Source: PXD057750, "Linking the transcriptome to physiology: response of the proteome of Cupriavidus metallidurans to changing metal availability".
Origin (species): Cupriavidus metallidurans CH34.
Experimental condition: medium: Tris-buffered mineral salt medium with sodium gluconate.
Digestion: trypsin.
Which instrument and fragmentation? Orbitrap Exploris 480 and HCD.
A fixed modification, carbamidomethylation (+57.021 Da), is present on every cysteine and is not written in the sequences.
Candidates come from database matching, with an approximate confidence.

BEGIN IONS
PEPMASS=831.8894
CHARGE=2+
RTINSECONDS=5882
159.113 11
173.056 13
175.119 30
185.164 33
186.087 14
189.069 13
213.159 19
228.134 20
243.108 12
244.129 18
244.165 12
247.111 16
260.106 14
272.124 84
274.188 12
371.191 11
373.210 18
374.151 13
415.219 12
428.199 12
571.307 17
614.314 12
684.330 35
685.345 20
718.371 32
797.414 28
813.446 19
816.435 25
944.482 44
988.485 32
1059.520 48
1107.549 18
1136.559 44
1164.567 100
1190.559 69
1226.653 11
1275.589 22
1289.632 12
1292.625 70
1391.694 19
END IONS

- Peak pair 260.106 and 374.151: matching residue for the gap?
  The gap is 114.045, which matches asparagine (N), residue mass 114.043.

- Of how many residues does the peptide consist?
  15 residues.

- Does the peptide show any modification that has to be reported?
  No modifications to list.

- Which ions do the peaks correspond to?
  y10: 1190.559
y9: 1059.520
y8: 988.485
y1: 175.119
y6: 816.435
b3: 260.106
b2: 189.069
b4: 374.151
GAN internal: 243.108
y2: 274.188
y11: 1289.632

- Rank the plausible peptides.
  MGANVMAGDNWIEVR - firm, 99%
Looks chimeric with: DGVVQGYFLSTYSAR, charge 2, m/z 831.91; its peaks: b2 173.056, b3 272.124, b4 371.191, y6 684.330, y7 797.414, y8 944.482, y9 1107.549, y10 1164.567, y11 1292.625, y12 1391.694